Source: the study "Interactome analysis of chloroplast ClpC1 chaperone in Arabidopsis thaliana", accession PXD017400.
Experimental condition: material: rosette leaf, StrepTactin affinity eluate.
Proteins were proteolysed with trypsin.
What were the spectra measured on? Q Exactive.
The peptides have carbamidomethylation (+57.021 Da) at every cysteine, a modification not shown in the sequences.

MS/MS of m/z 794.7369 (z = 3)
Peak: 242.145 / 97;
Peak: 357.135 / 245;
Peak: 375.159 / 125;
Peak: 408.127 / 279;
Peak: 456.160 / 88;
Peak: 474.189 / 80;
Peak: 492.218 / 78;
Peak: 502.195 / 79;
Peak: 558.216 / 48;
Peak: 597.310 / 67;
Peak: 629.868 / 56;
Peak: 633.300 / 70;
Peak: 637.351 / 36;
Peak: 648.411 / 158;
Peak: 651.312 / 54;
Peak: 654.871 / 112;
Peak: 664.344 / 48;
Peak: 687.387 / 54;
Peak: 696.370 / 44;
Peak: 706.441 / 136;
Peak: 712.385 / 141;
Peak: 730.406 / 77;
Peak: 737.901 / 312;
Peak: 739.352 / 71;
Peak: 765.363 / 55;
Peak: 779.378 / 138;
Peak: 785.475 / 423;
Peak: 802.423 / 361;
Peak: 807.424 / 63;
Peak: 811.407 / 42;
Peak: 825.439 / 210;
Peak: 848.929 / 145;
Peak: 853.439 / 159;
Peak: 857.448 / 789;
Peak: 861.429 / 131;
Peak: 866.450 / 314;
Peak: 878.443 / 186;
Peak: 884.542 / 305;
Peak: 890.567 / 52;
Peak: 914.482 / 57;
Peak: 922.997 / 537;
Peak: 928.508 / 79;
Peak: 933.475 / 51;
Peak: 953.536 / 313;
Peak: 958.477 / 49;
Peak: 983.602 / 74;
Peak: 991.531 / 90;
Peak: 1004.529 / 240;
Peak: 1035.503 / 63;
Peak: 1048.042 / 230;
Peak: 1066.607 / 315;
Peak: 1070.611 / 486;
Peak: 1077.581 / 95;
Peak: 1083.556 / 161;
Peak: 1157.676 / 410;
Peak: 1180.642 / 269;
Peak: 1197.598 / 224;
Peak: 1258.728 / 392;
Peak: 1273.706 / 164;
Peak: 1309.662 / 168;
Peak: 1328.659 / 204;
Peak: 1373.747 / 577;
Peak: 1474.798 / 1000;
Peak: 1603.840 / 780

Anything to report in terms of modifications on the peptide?
No, there is none to report.

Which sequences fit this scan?
DTASYLQETDTSSVVHQIIFK
Probability: 0.99
Other possibilities: -

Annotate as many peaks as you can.
648.41 (y5), 785.48 (y6), 884.54 (y7), 983.60 (y8), 1157.68 (y10), 1258.73 (y11), 629.87 (y11(2+)), 1373.75 (y12), 687.39 (y12(2+)), 1474.80 (y13), 737.90 (y13(2+)), 1603.84 (y14), 802.42 (y14(2+)), 866.45 (y15(2+)), 923.00 (y16(2+)), 1004.53 (y17(2+)), 1048.04 (y18(2+)), 1083.56 (y19(2+)), 857.45 (y15-H2O(2+)), 914.48 (y16-NH3(2+)), 474.19 (internal QETD)

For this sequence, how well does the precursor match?
Since the calculated m/z is 794.7323, the error works out to +5.8 ppm.

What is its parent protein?
UDP-glycosyltransferase 86A2 (UGT86A2, Q9ZUV0), residues 199 to 219 (not unique: other genes encoding it, 1).

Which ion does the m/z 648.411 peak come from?
The peak at m/z 648.411 belongs to y5, i.e. the last 5 residues (QIIFK), charge 1+.